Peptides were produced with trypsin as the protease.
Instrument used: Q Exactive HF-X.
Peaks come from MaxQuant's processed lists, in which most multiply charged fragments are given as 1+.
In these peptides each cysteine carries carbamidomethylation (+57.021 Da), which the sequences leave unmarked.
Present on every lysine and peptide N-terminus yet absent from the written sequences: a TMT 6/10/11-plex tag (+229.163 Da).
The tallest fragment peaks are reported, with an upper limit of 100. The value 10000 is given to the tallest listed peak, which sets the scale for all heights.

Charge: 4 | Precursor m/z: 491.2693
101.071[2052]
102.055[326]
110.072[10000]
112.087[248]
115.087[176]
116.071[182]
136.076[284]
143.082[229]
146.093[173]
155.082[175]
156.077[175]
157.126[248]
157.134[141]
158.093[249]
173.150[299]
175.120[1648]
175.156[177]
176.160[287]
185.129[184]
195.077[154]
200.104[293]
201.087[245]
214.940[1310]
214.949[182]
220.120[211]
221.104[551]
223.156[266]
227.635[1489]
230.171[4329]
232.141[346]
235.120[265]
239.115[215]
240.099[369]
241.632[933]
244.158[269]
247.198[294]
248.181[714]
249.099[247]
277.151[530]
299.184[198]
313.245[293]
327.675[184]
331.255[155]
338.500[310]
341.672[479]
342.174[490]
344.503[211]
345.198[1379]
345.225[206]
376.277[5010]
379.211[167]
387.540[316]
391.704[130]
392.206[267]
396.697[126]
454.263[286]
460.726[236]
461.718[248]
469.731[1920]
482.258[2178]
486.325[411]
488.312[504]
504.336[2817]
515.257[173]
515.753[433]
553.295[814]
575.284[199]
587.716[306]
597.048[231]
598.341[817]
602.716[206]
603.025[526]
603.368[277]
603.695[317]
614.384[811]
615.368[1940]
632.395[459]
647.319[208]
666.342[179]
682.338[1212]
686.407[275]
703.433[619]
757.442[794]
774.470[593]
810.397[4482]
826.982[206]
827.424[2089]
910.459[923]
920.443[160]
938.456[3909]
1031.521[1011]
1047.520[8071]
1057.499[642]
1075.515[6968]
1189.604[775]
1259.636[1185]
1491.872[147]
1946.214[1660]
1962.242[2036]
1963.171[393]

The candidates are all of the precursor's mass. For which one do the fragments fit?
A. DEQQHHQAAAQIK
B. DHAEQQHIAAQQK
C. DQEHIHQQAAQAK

(B)

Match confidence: 99%
Fragment annotation: Imm-Q (101.071); Imm-E (102.055); Imm-H (110.072); int. AA-CO (115.087); int. AA (143.082); int. IA-CO (157.134); int. IA (185.129); int. AQ (200.104); int. AE (201.087); intact tag (230.171); b2 2+ (241.632); y2-NH3 2+ (244.158); b3 2+ (277.151); b4 2+ (341.672); b1 (345.198); y1 (376.277); int. QHI (379.211); b5-H2O 2+ (396.697); a2 (454.263); b6-H2O 2+ (460.726); b6 2+ (469.731); b2 (482.258); y2-H2O (486.325); y2 (504.336); b3 (553.295); y3-H2O (614.384); y3-NH3 (615.368); y3 (632.395); b4 (682.338); y4-NH3 (686.407); y4 (703.433); y5-NH3 (757.442); y5 (774.470); b5 (810.397); a6 (910.459); b6-H2O (920.443); b6 (938.456); a7 (1047.520); b7-H2O (1057.499); b7 (1075.515); b9 (1259.636)